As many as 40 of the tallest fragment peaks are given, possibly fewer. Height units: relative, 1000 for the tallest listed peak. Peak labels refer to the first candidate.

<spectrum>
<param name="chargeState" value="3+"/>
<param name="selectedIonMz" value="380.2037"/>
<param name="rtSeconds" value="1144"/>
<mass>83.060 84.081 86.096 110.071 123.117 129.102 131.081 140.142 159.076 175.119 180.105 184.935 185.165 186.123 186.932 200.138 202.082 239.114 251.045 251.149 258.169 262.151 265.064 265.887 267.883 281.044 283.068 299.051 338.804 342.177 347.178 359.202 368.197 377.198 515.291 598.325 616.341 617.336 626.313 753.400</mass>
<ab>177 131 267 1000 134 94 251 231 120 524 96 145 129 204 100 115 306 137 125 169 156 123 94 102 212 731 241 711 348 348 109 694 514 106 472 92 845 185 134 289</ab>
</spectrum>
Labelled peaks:
  175.12 y1
  262.15 y2
  359.20 y3
  180.11 y3^2+
  515.29 y5
  616.34 y6
  753.40 y7
  377.20 y7^2+
  159.08 b2
  342.18 y3-NH3
  598.33 y6-H2O
  368.20 b4-H2O
  131.08 a2
  202.08 int SN
  239.11 int HT
  251.15 int LH
  86.10 immonium L/I
  110.07 immonium H
Proposed peptides: {"ASNLHTGVPSR": "near certain, 99%"}
PTMs: none
Elemental formula: C47H79N17O16
Calculated monoisotopic mass: 1137.5891 Da
Backbone bonds with an ion: 7 of 10
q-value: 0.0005
Organism: Mus musculus
Order not shown by the fragments: A1-S2, N3-L4, G7-V8

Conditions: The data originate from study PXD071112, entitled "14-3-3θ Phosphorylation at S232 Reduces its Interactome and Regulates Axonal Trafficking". The analysed material came from Mus musculus. Sample details: material: cerebral cortex; genotype: 14-3-3θ S232A knock-in; sex: male; time: 3 months of age; extract: anti-14-3-3θ immunoprecipitation. Protease: trypsin. Recorded with HCD fragmentation (instrument: LTQ Orbitrap Velos).